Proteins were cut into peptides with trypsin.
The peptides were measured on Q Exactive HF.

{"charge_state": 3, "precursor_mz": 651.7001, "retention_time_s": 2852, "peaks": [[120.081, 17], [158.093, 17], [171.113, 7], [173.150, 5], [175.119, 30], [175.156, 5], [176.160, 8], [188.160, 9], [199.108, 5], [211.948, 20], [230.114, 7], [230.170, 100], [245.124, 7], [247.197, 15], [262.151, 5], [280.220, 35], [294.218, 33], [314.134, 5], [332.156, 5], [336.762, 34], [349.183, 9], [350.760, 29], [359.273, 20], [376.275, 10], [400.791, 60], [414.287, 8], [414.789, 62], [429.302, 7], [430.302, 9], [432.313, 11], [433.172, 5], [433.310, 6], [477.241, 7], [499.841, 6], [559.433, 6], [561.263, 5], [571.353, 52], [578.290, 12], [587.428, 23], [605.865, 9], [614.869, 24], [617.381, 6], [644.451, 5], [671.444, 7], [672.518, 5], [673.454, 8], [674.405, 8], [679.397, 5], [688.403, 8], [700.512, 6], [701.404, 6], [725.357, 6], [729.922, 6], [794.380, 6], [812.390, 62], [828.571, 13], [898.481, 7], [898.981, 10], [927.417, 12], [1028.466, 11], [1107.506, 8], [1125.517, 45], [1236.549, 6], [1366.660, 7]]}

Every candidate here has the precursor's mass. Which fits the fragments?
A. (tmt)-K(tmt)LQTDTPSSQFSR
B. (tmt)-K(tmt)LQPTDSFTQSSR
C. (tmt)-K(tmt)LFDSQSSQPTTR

Answer: B

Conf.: 99%
Fragment ions: imm(F) 120.081, y1-17 158.093, internal PT-28 171.113, y1 175.119, internal PT 199.108, internal TQ 230.114, whole tag 230.170, y2-17 245.124, y2 262.151, b1^2 294.218, internal PTD 314.134, y3-17 332.156, y3 349.183, b2^2 350.760, b3^2 414.789, y4 477.241, a1 559.433, y5-17 561.263, b6^2 571.353, y5 578.290, b1 587.428, b7-18^2 605.865, b7^2 614.869, a2 672.518, b8-18^2 679.397, b8^2 688.403, b2 700.512, y6 725.357, b9-18^2 729.922, y7-18 794.380, y7 812.390, b3 828.571, y8 927.417, y9 1028.466, y10-18 1107.506, y10 1125.517, y11-17 1236.549, y12 1366.660